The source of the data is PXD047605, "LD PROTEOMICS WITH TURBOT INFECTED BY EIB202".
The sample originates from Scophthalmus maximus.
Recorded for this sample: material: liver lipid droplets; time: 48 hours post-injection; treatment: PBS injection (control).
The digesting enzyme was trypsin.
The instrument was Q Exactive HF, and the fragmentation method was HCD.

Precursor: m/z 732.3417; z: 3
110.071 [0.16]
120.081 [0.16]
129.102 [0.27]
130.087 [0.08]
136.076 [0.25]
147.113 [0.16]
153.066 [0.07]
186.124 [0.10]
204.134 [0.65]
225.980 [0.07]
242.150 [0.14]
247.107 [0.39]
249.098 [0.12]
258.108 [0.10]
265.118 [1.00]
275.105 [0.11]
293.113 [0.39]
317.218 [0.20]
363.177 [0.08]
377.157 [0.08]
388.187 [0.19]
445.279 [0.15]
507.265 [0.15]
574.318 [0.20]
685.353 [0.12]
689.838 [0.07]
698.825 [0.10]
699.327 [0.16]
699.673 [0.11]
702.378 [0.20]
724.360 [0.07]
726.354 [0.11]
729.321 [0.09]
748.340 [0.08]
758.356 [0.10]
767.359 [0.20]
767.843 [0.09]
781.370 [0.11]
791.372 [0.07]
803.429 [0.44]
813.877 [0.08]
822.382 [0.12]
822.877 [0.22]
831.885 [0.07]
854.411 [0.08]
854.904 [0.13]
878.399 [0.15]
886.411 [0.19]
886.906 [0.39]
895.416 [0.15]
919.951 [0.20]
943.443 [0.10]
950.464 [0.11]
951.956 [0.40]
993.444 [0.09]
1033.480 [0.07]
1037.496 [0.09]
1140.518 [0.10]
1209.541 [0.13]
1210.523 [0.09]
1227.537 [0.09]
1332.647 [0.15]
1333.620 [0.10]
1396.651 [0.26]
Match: EYLQQHPDFSM[+15.9949]TQEQIGK
Estimated confidence: 99%
Next best: -
Monoisotopic mass: 2194.0001 Da
Intensity explained: 79%
Cleavages seen: 14 of 17
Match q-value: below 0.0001
Order not shown by the fragments: P7-F9
Peak identities:
- 110.07: immonium H
- 120.08: immonium F
- 129.10: y1-H2O
- 130.09: y1-NH3
- 136.08: immonium Y
- 147.11: y1
- 186.12: y2-H2O
- 204.13: y2
- 242.15: int LQ
- 258.11: int QE
- 265.12: a2
- 275.11: b2-H2O
- 293.11: b2
- 317.22: y3
- 363.18: int QHP
- 388.19: b3-H2O
- 445.28: y4
- 507.27: int LQQH
- 574.32: y5
- 685.35: y6-NH3
- 698.83: y12 2+
- 699.33: y12 2+ M+1
- 702.38: y6
- 758.36: y13-H2O 2+
- 767.36: y13 2+
- 781.37: b6-H2O
- 803.43: y7
- 822.38: y14-H2O 2+
- 822.88: y14-NH3 2+
- 886.41: y15-H2O 2+
- 886.91: y15-NH3 2+
- 895.42: y15 2+
- 919.95: y16-CH4SO 2+
- 943.44: y16-NH3 2+
- 950.46: y8
- 951.96: y16 2+
- 993.44: b8-H2O
- 1033.48: y17 2+
- 1037.50: y9
- 1140.52: b9-H2O
- 1227.54: b10-H2O
- 1332.65: y12-CH4SO
- 1396.65: y12